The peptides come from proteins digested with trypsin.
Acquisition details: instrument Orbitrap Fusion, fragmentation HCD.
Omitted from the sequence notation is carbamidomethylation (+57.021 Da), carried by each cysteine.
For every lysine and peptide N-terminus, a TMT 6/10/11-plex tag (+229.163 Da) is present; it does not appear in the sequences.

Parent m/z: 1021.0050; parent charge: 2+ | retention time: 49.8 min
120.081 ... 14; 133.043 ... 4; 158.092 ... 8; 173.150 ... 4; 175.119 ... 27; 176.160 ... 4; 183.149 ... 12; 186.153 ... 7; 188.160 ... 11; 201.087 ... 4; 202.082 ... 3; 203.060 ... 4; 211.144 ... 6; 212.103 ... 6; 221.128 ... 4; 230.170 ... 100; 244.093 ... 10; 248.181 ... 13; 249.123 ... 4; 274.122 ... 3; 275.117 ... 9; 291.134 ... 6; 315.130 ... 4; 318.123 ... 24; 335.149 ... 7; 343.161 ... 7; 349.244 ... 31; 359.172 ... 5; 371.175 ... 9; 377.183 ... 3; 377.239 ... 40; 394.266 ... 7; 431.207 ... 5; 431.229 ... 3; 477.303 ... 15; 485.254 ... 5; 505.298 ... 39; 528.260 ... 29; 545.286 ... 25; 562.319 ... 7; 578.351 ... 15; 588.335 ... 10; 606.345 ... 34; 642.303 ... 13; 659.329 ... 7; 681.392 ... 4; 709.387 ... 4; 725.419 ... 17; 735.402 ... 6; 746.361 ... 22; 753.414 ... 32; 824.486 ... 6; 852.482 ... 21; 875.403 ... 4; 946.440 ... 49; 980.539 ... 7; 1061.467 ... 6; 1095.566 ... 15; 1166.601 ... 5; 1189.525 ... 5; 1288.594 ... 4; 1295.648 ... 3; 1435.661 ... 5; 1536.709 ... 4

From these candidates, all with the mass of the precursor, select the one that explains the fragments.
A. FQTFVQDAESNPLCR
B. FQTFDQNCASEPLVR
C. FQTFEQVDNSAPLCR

Selected: A, FQTFVQDAESNPLCR.

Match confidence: very high
What each peak is:
imm F: 120.081
imm C(cam): 133.043
y_1-NH3: 158.092
y_1: 175.119
internal PL-CO: 183.149
internal AE: 201.087
internal SN: 202.082
internal PL: 211.144
internal NP: 212.103
internal TF-CO: 221.128
whole tag: 230.170
internal QD: 244.093
internal TF: 249.123
internal LC: 274.122
internal QDA: 315.130
y_2-NH3: 318.123
y_2: 335.149
internal VQD: 343.161
a_1: 349.244
internal QTF-H2O: 359.172
internal PLC: 371.175
internal QTF: 377.183
b_1: 377.239
y_3-NH3: 431.207
a_2: 477.303
b_2: 505.298
y_4-NH3: 528.260
y_4: 545.286
a_3: 578.351
b_3-H2O: 588.335
b_3: 606.345
y_5-NH3: 642.303
y_5: 659.329
a_4: 725.419
b_4-H2O: 735.402
y_6: 746.361
b_4: 753.414
a_5: 824.486
b_5: 852.482
y_7: 875.403
y_8: 946.440
b_6: 980.539
y_9: 1061.467
b_7: 1095.566
b_8: 1166.601
y_10: 1189.525
y_11: 1288.594
b_9: 1295.648
y_12: 1435.661
y_13: 1536.709